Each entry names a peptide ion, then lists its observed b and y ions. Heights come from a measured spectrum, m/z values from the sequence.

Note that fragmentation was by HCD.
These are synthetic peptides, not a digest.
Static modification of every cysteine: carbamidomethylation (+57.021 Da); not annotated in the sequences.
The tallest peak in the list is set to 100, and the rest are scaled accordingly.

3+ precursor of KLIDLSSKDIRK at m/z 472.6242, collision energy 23
242.186: 4 "b(2)"
266.166: 3 "y(4)(2+)"
330.214: 3 "y(5)(2+)"
355.270: 2 "b(3)"
373.730: 6 "y(6)(2+)"
416.298: 20 "y(3)"
417.246: 5 "y(7)(2+)"
470.297: 20 "b(4)"
473.788: 57 "y(8)(2+)"
500.787: 19 "b(9)(2+)"
583.381: 3 "b(5)"
587.843: 69 "y(10)(2+)"
635.380: 5 "b(11)(2+)"
644.385: 100 "y(11)(2+)"
659.420: 2 "y(5)"
670.413: 2 "b(6)"
746.452: 3 "y(6)"
757.445: 2 "b(7)"
833.484: 1 "y(7)"

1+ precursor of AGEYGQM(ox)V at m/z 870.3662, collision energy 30
129.066: 12 "b(2)"
258.108: 42 "b(3)"
265.122: 100 "y(2)"
393.180: 47 "y(3)"
421.172: 20 "b(4)"
450.202: 49 "y(4)"
478.193: 27 "b(5)"
606.252: 29 "b(6)"
613.265: 40 "y(5)"
753.287: 25 "b(7)"

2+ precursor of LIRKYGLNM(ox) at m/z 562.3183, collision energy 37
166.053: 100 "y(1)"
227.175: 9 "b(2)"
280.096: 39 "y(2)"
337.721: 2 "b(5)(2+)"
383.277: 19 "b(3)"
393.180: 2 "y(3)"
422.774: 25 "b(7)(2+)"
450.202: 2 "y(4)"
479.795: 17 "b(8)(2+)"
505.776: 2 "y(8)(2+)"
511.371: 24 "b(4)"
674.435: 18 "b(5)"
731.456: 59 "b(6)"
844.540: 62 "b(7)"
897.461: 5 "y(7)"
958.583: 43 "b(8)"
1010.545: 2 "y(8)"

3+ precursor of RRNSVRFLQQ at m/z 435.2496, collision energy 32
147.076: 100 "y(1)"
157.108: 14 "b(2)(2+)"
214.130: 14 "b(3)(2+)"
257.646: 10 "b(4)(2+)"
307.180: 5 "b(5)(2+)"
385.231: 16 "b(6)(2+)"
458.765: 14 "b(7)(2+)"
515.307: 71 "b(8)(2+)"
579.336: 48 "b(9)(2+)"
691.389: 4 "y(5)"
790.457: 5 "y(6)"
877.489: 9 "y(7)"

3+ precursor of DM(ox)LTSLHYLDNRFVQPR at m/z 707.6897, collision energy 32
175.119: 3 "y(1)"
263.070: 56 "b(2)"
272.172: 3 "y(2)"
376.154: 11 "b(3)"
400.230: 2 "y(3)"
458.759: 94 "y(7)(2+)"
477.201: 5 "b(4)"
516.273: 1 "y(8)(2+)"
572.815: 10 "y(9)(2+)"
646.367: 8 "y(5)"
654.346: 21 "y(10)(2+)"
722.876: 57 "y(11)(2+)"
779.418: 27 "y(12)(2+)"
822.934: 70 "y(13)(2+)"
873.458: 100 "y(14)(2+)"
916.511: 8 "y(7)"
930.000: 65 "y(15)(2+)"
1205.551: 4 "b(10)"

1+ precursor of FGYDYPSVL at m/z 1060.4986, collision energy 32
205.097: 10 "b(2)"
231.170: 21 "y(2)"
318.202: 7 "y(3)"
368.160: 13 "b(3)"
415.255: 100 "y(4)"
483.187: 65 "b(4)"
578.318: 15 "y(5)"
646.251: 13 "b(5)"
743.304: 5 "b(6)"
830.336: 2 "b(7)"
929.404: 4 "b(8)"

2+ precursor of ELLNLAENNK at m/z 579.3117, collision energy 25
147.113: 6 "y(1)"
243.134: 60 "b(2)"
261.156: 7 "y(2)"
356.218: 11 "b(3)"
375.199: 18 "y(3)"
401.706: 5 "y(7)(2+)"
458.248: 20 "y(8)(2+)"
470.261: 11 "b(4)"
504.241: 37 "y(4)"
514.790: 3 "y(9)(2+)"
575.278: 100 "y(5)"
583.345: 9 "b(5)"
654.382: 2 "b(6)"
688.362: 37 "y(6)"
802.405: 60 "y(7)"
915.489: 38 "y(8)"

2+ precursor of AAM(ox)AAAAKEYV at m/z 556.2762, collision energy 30
118.086: 25 "y(1)"
143.081: 20 "b(2)"
281.150: 29 "y(2)"
290.117: 100 "b(3)"
351.684: 1 "b(8)(2+)"
361.154: 42 "b(4)"
410.192: 4 "y(3)"
416.205: 9 "b(9)(2+)"
432.191: 32 "b(5)"
485.239: 26 "y(9)(2+)"
497.737: 2 "b(10)(2+)"
503.228: 17 "b(6)"
520.758: 4 "y(10)(2+)"
538.287: 28 "y(4)"
574.265: 12 "b(7)"
609.324: 37 "y(5)"
680.361: 54 "y(6)"
702.360: 4 "b(8)"
751.398: 52 "y(7)"
822.436: 59 "y(8)"
831.403: 39 "b(9)"
969.471: 7 "y(9)"
994.466: 13 "b(10)"

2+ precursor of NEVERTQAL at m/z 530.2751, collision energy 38
132.102: 26 "y(1)"
203.139: 13 "y(2)"
244.093: 35 "b(2)"
331.198: 2 "y(3)"
343.161: 9 "b(3)"
432.245: 1 "y(4)"
588.346: 20 "y(5)"
628.305: 4 "b(5)"
717.389: 66 "y(6)"
729.353: 4 "b(6)"
816.457: 100 "y(7)"
857.411: 8 "b(7)"
928.448: 6 "b(8)"
945.500: 10 "y(8)"